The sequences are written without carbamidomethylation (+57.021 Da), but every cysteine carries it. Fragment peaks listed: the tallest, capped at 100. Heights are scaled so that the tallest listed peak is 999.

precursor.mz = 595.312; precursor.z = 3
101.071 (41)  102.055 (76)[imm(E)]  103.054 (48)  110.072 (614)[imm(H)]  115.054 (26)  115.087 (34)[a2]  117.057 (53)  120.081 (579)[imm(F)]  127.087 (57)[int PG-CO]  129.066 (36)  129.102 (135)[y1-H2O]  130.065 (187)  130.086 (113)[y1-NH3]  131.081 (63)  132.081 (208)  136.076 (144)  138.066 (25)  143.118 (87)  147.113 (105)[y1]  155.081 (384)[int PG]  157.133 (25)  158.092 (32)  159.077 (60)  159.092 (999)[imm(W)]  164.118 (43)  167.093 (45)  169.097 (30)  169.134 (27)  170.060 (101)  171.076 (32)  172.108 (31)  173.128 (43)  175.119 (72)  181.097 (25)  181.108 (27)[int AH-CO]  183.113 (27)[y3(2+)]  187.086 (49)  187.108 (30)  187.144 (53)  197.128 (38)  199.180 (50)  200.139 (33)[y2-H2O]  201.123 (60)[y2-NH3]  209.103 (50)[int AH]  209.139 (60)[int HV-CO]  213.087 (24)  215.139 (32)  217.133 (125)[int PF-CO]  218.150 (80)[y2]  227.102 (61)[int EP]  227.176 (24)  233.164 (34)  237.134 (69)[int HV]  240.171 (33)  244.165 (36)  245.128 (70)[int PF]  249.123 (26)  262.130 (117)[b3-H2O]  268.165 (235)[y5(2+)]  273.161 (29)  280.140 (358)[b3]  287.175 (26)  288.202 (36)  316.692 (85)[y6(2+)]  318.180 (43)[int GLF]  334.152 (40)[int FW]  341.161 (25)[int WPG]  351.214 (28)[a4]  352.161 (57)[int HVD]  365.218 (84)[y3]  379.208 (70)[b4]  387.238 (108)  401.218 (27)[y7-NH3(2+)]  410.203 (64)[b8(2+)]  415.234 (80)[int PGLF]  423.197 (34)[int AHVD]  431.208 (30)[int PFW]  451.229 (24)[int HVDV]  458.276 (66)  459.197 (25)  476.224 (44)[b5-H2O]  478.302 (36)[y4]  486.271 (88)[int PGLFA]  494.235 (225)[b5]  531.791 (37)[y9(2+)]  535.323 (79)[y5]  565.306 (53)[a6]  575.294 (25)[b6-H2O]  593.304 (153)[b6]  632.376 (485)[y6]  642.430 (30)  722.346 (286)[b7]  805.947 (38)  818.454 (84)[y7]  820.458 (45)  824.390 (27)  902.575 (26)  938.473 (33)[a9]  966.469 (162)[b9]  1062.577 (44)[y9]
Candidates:
1. AAHVDVEPFWPGLFAK: very high
Chemical formula: C87H122N20O21
Calculated monoisotopic mass: 1782.9093 Da
Matched intensity: 75%
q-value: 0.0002
Residues the ladder does not order: A1-H3

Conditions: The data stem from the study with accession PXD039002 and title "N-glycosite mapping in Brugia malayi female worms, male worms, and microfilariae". Sample from Brugia malayi. Sample details: material: microfilariae; time: microfilariae; treatment: PNGase F deglycosylation in 18O water; extract: total tryptic peptides (no enrichment). The peptides result from digestion with trypsin. Instrument: Q Exactive (fragmentation by HCD).